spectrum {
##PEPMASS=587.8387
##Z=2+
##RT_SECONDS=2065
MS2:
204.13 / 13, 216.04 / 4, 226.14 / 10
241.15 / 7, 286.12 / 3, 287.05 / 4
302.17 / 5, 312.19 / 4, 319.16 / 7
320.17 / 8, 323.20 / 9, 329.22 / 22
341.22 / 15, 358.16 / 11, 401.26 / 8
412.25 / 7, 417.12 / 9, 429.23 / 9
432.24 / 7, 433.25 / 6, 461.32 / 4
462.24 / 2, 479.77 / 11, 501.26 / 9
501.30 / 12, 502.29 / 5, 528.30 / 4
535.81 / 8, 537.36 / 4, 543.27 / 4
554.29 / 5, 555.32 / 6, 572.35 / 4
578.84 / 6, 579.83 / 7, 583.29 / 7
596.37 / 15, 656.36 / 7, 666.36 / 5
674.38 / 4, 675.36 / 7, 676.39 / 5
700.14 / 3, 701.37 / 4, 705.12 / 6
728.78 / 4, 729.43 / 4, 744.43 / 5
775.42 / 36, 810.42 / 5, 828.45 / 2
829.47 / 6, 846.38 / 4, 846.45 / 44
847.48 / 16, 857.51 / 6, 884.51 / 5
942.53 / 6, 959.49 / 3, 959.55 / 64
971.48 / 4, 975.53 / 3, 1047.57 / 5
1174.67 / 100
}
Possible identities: {"SKIATLEIDGK": "99%"}
Mods: none
Elemental formula: C51H91N13O18
Calculated mass: 1173.6605 Da
Precursor error: +2.0 ppm
Matched intensity: 57%
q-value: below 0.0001
Residues the ladder does not order: S1-K2, L6-I8, G10-K11
What each peak is:
m/z 204.13: y2 +GK
m/z 319.16: y3 +D
m/z 674.38: y6 +LEI
m/z 775.42: y7 +T
m/z 846.45: y8 +A
m/z 959.55: y9 +I
m/z 329.22: b3 +SKI
m/z 501.30: b5 +AT
m/z 543.27: y5-H2O
m/z 656.36: y6-H2O
m/z 828.45: y8-H2O
m/z 942.53: y9-NH3
m/z 535.81: y10-NH3++
m/z 312.19: b3-NH3
m/z 596.37: b6-H2O
m/z 578.84: precursor-H2O++
m/z 1174.67: precursor
m/z 358.16: internal-EID

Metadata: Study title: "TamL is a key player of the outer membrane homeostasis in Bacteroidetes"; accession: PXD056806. This one is from Flavobacterium johnsoniae. Sample conditions: medium: CYE medium. Protein cleavage by trypsin. MS instrument: timsTOF Pro.